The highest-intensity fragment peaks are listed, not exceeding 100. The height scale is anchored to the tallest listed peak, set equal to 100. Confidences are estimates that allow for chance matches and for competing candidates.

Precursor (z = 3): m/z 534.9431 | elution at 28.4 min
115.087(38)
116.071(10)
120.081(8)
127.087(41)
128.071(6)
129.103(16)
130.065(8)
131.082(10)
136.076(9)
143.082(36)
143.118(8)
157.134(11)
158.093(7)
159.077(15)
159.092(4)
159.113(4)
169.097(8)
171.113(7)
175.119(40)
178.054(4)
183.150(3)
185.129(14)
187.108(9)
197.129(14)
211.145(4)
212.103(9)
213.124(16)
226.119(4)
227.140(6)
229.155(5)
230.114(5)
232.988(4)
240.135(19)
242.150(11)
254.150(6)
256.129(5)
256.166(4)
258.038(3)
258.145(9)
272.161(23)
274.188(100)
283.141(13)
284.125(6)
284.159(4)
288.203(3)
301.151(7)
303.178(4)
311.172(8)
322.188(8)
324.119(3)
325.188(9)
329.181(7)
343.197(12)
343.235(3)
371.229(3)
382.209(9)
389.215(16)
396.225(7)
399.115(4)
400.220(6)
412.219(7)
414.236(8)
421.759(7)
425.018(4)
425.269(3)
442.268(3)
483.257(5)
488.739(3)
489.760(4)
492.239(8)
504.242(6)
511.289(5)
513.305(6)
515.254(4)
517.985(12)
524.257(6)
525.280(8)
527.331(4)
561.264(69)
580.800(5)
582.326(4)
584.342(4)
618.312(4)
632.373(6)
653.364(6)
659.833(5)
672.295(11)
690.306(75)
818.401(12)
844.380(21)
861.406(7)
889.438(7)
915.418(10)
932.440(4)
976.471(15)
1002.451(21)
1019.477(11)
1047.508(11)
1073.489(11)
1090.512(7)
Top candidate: AAVSALASAK[+43.0058]EGDDVR (good)
PTMs: carbamylation on K10
Molecular formula: C65H111N21O26
Calculated monoisotopic mass: 1601.8009 Da
Error: +4.1 ppm
From protein: Chaperone protein DnaK (dnaK, A0A0S4KV16)
Residues: 556-571
Species: Candidatus Nitrospira
Order not shown by the fragments: none
Matched peaks:
y(1)	175.119
y(2)	274.188
y(3)	389.215
y(4)	504.242
y(5)	561.264
y(6)	690.306
y(7)	861.406
y(8)	932.440
y(9)	1019.477
y(10)	1090.512
b(2)	143.082
b(3)	242.150
b(4)	329.181
b(5)	400.220
b(6)	513.305
b(7)	584.342
y(1)-NH3	158.093
y(6)-H2O	672.295
y(7)-NH3	844.380
y(8)-NH3	915.418
y(9)-NH3	1002.451
y(10)-NH3	1073.489
b(4)-H2O	311.172
b(5)-H2O	382.209
b(8)-H2O	653.364
a(2)	115.087
int. SA-CO	131.082
int. AV-CO	143.118
int. AL-CO	157.134
int. SA	159.077
int. VS-CO	159.113
int. VS-H2O	169.097
int. AV	171.113
int. AL	185.129
int. VS	187.108
int. ASA-H2O	212.103
int. ASA	230.114
int. AVS-H2O	240.135
int. SAL-H2O	254.150
int. ALA	256.166
int. AVS	258.145
int. SAL	272.161
int. K[+43.0058]E-H2O	283.141
int. K[+43.0058]E	301.151
int. SALA	343.197
int. VSAL	371.229

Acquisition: The sample was sourced from Candidatus Nitrospira inopinata. The peptides result from digestion with trypsin. Instrument and fragmentation method: Q Exactive HF, HCD.